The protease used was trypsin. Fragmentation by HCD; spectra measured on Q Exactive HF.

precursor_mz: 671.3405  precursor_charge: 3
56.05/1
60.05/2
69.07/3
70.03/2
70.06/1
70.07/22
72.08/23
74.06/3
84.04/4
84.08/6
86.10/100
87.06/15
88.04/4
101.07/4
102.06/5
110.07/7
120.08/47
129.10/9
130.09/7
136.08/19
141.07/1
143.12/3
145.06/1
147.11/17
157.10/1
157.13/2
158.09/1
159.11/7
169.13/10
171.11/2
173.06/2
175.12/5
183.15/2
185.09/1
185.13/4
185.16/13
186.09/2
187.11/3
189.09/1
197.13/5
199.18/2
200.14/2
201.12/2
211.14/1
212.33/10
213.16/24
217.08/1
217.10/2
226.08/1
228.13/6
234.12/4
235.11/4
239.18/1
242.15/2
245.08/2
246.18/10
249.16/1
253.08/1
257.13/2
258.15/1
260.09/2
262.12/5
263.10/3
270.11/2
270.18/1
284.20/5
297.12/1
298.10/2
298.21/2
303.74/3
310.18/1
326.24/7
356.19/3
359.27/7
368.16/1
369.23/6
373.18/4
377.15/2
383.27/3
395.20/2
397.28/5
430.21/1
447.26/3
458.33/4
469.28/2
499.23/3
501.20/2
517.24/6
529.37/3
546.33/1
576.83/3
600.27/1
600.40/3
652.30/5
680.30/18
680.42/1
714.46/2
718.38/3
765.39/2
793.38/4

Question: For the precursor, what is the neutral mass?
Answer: The m/z less the proton mass (1.00728), all multiplied by 3, is 2011.000 Da.

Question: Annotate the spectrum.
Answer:
147.11  y1 +K
74.06  y1²⁺
246.18  y2 +V
359.27  y3 +I
458.33  y4 +V
529.37  y5 +A
600.40  y6 +A
714.46  y7 +N
373.18  b3 +RTD
430.21  b4 +G
517.24  b5 +S
680.30  b6 +Y
793.38  b7 +I
129.10  y1-H2O
130.09  y1-NH3
499.23  b5-H2O
652.30  a6
765.39  a7
143.12  AV-CO internal
145.06  GS internal
158.09  NA-CO internal
171.11  AV internal
173.06  DG internal
185.16  VI-CO internal
186.09  NA internal
189.09  TD-CO internal
200.14  IN-CO internal
213.16  VI internal
217.08  TD internal
228.13  IN internal
234.12  NF-CO internal
235.11  FD-CO internal
242.15  AAV internal
245.08  DE internal
257.13  NAA internal
260.09  DGS internal
262.12  NF internal
263.10  FD internal
284.20  AVI internal
356.19  NAAV internal
377.15  NFD internal
383.27  AVIV internal
60.05  S immonium
72.08  V immonium
84.04  E-H2O immonium
84.08  K-NH3 immonium
86.10  L/I immonium
87.06  N immonium
88.04  D immonium
102.06  E immonium
120.08  F immonium
136.08  Y immonium

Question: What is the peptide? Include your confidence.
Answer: RTDGSYINFDENAAVIVK - 99%

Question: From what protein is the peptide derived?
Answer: Large ribosomal subunit protein uL14 (rplN, A0A3F3H444), residues 71 to 88.

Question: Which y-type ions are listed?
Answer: y1, y2, y3, y4, y5, y6 and y7.